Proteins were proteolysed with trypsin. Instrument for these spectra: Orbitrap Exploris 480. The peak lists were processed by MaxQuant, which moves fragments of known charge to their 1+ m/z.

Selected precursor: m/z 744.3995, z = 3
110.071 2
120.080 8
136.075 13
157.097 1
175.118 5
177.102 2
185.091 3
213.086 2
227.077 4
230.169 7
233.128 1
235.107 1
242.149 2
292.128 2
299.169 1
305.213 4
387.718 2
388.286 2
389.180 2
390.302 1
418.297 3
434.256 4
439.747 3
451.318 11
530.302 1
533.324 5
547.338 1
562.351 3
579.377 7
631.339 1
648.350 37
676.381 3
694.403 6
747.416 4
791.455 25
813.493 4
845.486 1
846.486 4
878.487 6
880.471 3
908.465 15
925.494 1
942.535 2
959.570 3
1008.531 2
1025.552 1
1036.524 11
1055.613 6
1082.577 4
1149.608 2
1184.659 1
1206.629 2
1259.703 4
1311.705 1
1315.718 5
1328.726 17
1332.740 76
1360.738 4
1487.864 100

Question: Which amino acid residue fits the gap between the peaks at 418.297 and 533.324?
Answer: The observed gap, 115.027, agrees with the residue mass of aspartate (D), 115.027.

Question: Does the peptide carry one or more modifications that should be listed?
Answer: Yes, the peptide bears a TMTpro tag on the N-terminus and a TMTpro tag on K14.

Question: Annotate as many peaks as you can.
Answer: {"451.318": "y1 +K[TMTpro]", "579.377": "y2 +Q", "694.403": "y3 +D", "791.455": "y4 +P", "878.487": "y5 +S", "439.747": "y5 2+", "1025.552": "y6 +F", "1082.577": "y7 +G", "418.297": "b1 +[TMTpro]-I", "533.324": "b2 +D", "648.350": "b3 +D", "908.465": "b5 +PY", "1036.524": "b6 +Q", "1149.608": "b7 +I", "1206.629": "b8 +G", "562.351": "y2-NH3", "387.718": "y4-NH3 2+", "1008.531": "y6-NH3", "390.302": "a1", "880.471": "a5", "292.128": "int. GFS", "299.169": "int. QIG", "389.180": "int. PYQ", "120.080": "imm F", "136.075": "imm Y", "305.213": "cleaved tag"}

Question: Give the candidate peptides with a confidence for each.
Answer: {"[TMTpro]-IDDPYQIGFSPDQK[TMTpro]": "99%"}

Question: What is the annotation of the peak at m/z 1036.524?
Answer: Identity of m/z 1036.524: b6 - the first 6 residues (IDDPYQ), charge 1+.

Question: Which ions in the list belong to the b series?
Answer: b1, b2, b3, b5, b6, b7 and b8.

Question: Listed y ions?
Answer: y1, y2, y3, y4, y5, y6 and y7.